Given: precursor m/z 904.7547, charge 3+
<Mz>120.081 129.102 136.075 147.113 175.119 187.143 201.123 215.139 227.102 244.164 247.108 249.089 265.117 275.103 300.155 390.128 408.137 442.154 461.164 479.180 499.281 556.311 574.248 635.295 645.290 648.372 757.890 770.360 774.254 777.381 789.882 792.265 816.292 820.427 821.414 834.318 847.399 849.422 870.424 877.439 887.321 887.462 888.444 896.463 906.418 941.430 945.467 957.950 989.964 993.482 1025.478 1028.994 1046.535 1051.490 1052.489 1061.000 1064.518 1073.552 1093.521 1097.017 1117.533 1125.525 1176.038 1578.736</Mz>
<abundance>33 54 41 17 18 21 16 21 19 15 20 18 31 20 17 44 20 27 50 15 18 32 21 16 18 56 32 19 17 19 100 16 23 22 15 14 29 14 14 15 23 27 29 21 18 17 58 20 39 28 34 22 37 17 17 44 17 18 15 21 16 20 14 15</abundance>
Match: EYDALAAGIDDPFNM(+15.99)KPYEGPPGTK (confidence 0.99)
Chemical formula: C121H178N28O41S
Bond coverage: 12 of 24
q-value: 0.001
Taxon: Stylophora pistillata
Measured neutral mass: 2711.242 Da
Order taken from the database: E1-D3, G8-D10, P12-M15, P17-E19, P21-T24
Peak annotations: 147.113 y1; 499.281 y5; 556.311 y6; 945.467 y9; 1073.552 y10; 1578.736 y14; 789.882 y14(2+); 847.399 y15(2+); 989.964 y18(2+); 1025.478 y19(2+); 1061.000 y20(2+); 1117.533 y21(2+); 408.137 b3; 479.180 b4; 129.102 y1-H2O; 993.482 y19-CH4SO(2+); 1028.994 y20-CH4SO(2+); 1052.489 y20-NH3(2+); 275.103 b2-H2O; 390.128 b3-H2O; 461.164 b4-H2O; 574.248 b5-H2O; 645.290 b6-H2O; 265.117 a2; 300.155 internal-DAL; 120.081 immonium F; 136.075 immonium Y

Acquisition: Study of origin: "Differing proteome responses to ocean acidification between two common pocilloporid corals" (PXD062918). The biological source of the sample is Stylophora pistillata. Experimental condition: material: whole body tissue; treatment: seawater pCO2 ~940 ppm; time: 62 days; medium: seawater at 28 C; method: Q Exactive HF, label-free. Cleavage enzyme: trypsin. Fragmentation technique: HCD.